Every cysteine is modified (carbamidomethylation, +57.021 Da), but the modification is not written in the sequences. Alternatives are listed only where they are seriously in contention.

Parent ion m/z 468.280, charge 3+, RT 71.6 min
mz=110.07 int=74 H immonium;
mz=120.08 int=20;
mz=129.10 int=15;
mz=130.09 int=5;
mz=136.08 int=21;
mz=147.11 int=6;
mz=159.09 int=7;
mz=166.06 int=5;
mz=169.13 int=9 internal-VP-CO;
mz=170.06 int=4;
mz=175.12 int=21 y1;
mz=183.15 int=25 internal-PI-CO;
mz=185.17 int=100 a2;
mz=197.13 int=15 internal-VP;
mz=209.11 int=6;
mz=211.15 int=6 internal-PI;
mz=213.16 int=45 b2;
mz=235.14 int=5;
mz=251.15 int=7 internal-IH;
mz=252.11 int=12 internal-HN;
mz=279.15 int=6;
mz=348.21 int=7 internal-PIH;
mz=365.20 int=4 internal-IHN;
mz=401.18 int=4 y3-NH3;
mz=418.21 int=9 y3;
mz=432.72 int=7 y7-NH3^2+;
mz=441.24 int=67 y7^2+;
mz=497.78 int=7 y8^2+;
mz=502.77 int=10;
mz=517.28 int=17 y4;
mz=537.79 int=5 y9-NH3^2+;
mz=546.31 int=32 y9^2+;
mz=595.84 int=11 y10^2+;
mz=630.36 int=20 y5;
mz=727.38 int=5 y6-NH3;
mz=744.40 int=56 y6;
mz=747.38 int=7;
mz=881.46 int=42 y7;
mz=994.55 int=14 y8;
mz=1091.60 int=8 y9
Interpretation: VIVPIHNLVNER
Confidence: 99%
PTMs: none | Formula: C63H107N19O17 | Calculated mass: 1401.8092 Da | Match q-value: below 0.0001 | From protein: Holocytochrome c-type synthase (CYT2, Q5AMR8) | Neutral mass: 1401.818 Da | Order not fixed by the main ion series: V1-I2, N10-E11

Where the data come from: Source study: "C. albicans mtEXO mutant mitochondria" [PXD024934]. organism=Candida albicans. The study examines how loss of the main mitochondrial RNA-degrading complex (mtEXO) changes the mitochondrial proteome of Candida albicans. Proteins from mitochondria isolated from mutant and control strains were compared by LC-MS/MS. Recorded for this sample: material: isolated mitochondria; extract: FASP trypsin digest. The peptides result from digestion with trypsin. Mass spectrometer LTQ Orbitrap Elite, fragmentation HCD.